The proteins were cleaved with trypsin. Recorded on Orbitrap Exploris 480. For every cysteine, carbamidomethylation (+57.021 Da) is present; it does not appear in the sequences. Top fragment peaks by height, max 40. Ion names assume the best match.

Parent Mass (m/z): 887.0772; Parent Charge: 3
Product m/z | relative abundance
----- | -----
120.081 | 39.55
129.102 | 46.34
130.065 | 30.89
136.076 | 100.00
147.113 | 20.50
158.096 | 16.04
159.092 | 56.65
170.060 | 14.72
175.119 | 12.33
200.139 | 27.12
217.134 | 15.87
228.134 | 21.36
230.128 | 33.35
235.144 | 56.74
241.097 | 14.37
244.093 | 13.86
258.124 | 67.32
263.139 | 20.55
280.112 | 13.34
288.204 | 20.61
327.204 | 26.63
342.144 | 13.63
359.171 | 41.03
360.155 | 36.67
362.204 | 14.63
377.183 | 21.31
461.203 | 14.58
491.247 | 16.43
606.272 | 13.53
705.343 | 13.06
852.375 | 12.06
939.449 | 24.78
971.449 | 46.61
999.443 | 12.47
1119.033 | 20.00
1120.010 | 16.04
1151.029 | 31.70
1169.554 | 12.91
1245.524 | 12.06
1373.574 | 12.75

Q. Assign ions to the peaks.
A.
| m/z | ion |
|---|---|
| 120.081 | immonium F |
| 129.102 | y1-H2O |
| 147.113 | y1 |
| 159.092 | immonium W |
| 230.128 | a2 |
| 244.093 | internal QD |
| 258.124 | b2 |
| 359.171 | b3 |
| 360.155 | internal PFD |
| 362.204 | y3 |
| 461.203 | internal TPFD |
| 491.247 | y4 |
| 606.272 | y5 |
| 705.343 | y6 |
| 852.375 | y7 |
| 939.449 | y16-CH4SO 2+ |
| 971.449 | y16 2+ |
| 999.443 | y8 |
| 1119.033 | y19-CH4SO 2+ |
| 1151.029 | y19 2+ |
| 1245.524 | y10 |
| 1373.574 | y11 |

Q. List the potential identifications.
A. WATPFDPELTKQDMFM[Oxidation]VDENTK
ID confidence: secure

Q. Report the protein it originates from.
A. Thyroxine-binding globulin (LOC127375470, A0A8P4KNY5), residues 216 to 237.

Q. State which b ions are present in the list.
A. b2 and b3.

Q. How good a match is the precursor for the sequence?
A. Using the theoretical m/z of 887.0733, one obtains an error of +4.4 ppm.